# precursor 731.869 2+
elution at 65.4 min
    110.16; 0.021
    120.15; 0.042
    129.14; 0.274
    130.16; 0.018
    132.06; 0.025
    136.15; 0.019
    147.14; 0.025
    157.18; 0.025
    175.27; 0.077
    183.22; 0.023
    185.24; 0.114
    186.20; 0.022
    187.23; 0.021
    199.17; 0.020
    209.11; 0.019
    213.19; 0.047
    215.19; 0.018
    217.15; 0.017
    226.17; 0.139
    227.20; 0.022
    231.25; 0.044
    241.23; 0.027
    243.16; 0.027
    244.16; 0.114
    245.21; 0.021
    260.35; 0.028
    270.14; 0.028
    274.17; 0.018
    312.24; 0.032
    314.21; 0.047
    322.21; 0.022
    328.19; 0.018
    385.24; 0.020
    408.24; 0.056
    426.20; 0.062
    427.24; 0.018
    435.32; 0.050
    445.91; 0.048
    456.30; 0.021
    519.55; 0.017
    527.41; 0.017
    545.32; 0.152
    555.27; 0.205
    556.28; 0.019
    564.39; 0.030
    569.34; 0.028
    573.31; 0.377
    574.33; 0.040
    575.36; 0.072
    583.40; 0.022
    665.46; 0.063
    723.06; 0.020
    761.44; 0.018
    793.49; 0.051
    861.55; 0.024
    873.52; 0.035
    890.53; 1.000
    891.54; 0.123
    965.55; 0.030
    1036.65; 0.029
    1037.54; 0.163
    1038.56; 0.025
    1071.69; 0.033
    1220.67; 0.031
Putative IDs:
1) (pyro)-QADKFPQTELFR (confidence 0.99)
Chemical formula: C67H99N17O20 | Intensity explained: 64% | Bond coverage: 10 of 11 | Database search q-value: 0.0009 | Order taken from the database: Q1-A2
Assignments: 175.27: y1 | 322.21: y2 | 435.32: y3 | 564.39: y4 | 665.46: y5 | 793.49: y6 | 890.53: y7 | 445.91: y7^2 | 1037.54: y8 | 583.40: y9^2 | 183.22: b2 | 426.20: b4 | 573.31: b5 | 157.18: y1-H2O | 873.52: y7-NH3 | 408.24: b4-H2O | 555.27: b5-H2O | 270.14: a3 | 545.32: a5 | 723.06: precursor-H2O^2 | 120.15: imm(F) | 427.24: b4 13C | 574.33: b5 13C | 891.54: y7 13C | 1038.56: y8 13C

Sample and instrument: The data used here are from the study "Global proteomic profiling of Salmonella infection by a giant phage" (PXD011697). Source species: Salmonella phage SPN3US. Recorded for this sample: material: cells; medium: M9CA medium with glucose. enzyme=trypsin. Recorded on Orbitrap Fusion Lumos. The fragment scans are low resolution (about ±0.5 m/z).